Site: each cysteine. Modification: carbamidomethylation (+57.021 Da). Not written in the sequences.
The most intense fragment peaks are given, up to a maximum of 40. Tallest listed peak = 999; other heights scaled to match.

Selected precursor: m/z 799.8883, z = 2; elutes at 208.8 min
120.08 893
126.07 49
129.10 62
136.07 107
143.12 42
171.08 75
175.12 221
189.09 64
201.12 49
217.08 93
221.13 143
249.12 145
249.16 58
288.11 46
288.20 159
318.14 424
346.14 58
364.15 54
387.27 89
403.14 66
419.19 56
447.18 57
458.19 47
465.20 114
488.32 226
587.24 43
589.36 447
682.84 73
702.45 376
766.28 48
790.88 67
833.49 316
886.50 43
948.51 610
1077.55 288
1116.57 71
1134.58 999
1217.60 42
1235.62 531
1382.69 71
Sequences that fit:
1. TS(fo)FTGEDMLTTVLR, tentative, 45%
2. (fo)-TSFTGEDMLTTVLR, doubtful, 25%
3. T(fo)SFTGEDMLTTVLR, doubtful, 20%
The fragments leave the site open.
Matched peaks for the first candidate: 175.12 = y1; 288.20 = y2; 387.27 = y3; 488.32 = y4; 589.36 = y5; 702.45 = y6; 833.49 = y7; 948.51 = y8; 1077.55 = y9; 1134.58 = y10; 1235.62 = y11; 1382.69 = y12; 217.08 = b2; 364.15 = b3; 465.20 = b4; 766.28 = b7; 1116.57 = y10-H2O; 1217.60 = y11-H2O; 682.84 = y12-H2O++; 346.14 = b3-H2O; 447.18 = b4-H2O; 189.09 = a2; 790.88 = precursor-H2O++; 201.12 = int. TV; 221.13 = int. FT-CO; 249.12 = int. FT; 403.14 = int. TGED; 120.08 = imm. F

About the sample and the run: The sample: organism: Synechococcus; treatment: cyanophage infection. Proteins were digested with trypsin. Tandem mass spectra were obtained on Q Exactive by means of HCD fragmentation.